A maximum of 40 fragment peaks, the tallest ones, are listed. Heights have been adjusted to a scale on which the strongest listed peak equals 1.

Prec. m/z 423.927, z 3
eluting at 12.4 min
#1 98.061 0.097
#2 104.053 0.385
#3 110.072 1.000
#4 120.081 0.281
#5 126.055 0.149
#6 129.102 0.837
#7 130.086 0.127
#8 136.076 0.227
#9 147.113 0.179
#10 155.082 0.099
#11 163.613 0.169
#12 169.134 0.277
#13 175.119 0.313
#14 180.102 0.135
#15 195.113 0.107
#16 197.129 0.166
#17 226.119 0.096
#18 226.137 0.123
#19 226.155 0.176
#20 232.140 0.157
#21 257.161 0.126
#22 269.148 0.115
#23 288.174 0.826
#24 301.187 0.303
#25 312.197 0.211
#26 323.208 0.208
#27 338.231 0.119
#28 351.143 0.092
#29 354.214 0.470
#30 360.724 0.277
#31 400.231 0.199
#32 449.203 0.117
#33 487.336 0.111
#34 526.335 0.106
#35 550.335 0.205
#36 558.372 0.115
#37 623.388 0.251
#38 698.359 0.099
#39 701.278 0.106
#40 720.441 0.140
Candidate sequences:
  KAGPPVPPPKPGK	confident
Chemical formula: C60H100N16O14; Theoretical neutral mass: 1268.7605 Da; Explained intensity: 42%; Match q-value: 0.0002; Observed mass: 1268.759 Da; Order not shown by the fragments: K1-G3, P9-K10, P11-G12
Explained peaks:
120.081	b3-H2O^2
129.102	y1-H2O
130.086	y1-NH3
147.113	y1
226.119	int AGP
226.137	b5^2
257.161	b3
301.187	y3
312.197	y6^2
323.208	int PPK
354.214	b4
360.724	y7^2
526.335	y5
550.335	b6
623.388	y6
720.441	y7

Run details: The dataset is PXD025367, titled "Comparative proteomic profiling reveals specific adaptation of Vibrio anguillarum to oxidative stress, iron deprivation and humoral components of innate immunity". Experimental condition: organism: Vibrio anguillarum. Peptides were produced with trypsin as the protease. Instrument = Q Exactive; fragmentation = HCD.